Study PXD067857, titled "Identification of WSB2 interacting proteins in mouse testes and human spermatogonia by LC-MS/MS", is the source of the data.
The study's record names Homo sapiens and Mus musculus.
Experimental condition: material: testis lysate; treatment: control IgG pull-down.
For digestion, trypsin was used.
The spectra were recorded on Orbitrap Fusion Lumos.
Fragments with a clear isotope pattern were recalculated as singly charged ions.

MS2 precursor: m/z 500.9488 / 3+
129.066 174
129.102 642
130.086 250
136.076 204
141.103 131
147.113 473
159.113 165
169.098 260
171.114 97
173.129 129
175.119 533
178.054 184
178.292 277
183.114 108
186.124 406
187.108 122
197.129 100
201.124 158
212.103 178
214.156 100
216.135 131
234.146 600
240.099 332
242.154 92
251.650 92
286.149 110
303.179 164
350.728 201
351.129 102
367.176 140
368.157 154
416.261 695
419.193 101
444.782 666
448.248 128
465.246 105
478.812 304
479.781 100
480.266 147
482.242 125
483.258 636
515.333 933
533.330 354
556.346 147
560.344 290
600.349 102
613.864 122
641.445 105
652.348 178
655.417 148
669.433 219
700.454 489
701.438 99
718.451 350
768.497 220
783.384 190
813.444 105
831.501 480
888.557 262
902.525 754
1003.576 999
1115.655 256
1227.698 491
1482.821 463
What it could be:
* QQQLTAMK(+57.02)VIQR (35%)
* QQQLTAMK(+57.02)VLQR (35%)
These differ only by I and L, which have the same mass.
Precursor neutral mass: 1499.825 Da
What each peak is for the leading candidate: 175.119 [y1], 240.099 [b2-17], 286.149 [y2-17], 303.179 [y2], 350.728 [y5^2], 367.176 [b3-18], 368.157 [b3-17], 416.261 [y3], 515.333 [y4], 613.864 [y10-18^2], 652.348 [b6-18], 700.454 [y5], 783.384 [b7-18], 831.501 [y6], 902.525 [y7], 1003.576 [y8], 1227.698 [y10-17]